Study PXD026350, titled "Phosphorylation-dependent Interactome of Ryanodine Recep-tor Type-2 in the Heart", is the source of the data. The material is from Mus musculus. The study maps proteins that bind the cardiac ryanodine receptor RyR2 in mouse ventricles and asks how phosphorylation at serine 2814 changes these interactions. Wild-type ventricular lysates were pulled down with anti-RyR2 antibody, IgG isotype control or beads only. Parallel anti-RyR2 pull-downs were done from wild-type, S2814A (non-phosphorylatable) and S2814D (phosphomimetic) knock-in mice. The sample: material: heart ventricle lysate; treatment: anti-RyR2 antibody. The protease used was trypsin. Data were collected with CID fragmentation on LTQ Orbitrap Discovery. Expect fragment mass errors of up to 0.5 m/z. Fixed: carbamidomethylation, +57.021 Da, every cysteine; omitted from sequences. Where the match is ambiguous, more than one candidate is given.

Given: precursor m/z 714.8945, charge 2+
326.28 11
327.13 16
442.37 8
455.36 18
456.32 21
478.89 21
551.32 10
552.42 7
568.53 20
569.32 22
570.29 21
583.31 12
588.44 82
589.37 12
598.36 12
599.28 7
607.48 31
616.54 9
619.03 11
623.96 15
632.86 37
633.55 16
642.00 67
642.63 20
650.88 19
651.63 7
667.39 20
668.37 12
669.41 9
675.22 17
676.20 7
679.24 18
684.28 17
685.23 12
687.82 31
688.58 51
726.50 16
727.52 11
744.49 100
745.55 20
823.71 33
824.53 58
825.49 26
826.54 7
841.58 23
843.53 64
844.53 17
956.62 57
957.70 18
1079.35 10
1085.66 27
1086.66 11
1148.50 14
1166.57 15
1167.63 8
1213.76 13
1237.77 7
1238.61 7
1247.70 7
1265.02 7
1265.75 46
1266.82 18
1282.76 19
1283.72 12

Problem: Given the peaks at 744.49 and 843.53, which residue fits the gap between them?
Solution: Here the gap is 99.04, a match for valine (V) with its residue mass of 99.07.

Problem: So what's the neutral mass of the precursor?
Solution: With 1.00728 as the proton mass, (m/z − 1.00728) × 2 = 1427.774 Da.

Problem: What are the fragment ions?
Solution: 588.44 [y6+]; 744.49 [y7+ +R]; 843.53 [y8+ +V]; 956.62 [y9+ +L]; 478.89 [y9++]; 1085.66 [y10+ +E]; 1213.76 [y12+ +GA]; 607.48 [y12++]; 650.88 [y13++ +S]; 841.58 [b8+]; 1282.76 [b13+]; 726.50 [y7-H2O+]; 326.28 [b4-H2O+]; 327.13 [b4-NH3+]; 569.32 [b6-NH3+]; 667.39 [b7-H2O+]; 1166.57 [b12-NH3+]; 642.00 [b13++ or y13-H2O++]; 589.37 [y6+ M+1]; 745.55 [y7+ M+1]; 844.53 [y8+ M+1]; 957.70 [y9+ M+1]; 1086.66 [y10+ M+1]; 1167.63 [b12-NH3+ M+1]

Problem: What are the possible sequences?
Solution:
1. QSGAELVRPGTSVK, 99%

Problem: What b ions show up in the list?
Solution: b8 and b13.

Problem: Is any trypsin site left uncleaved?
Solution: There are none.

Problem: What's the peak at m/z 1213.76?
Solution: m/z 1213.76 is assigned as y12+, that is, the last 12 residues (GAELVRPGTSVK), charge 1+.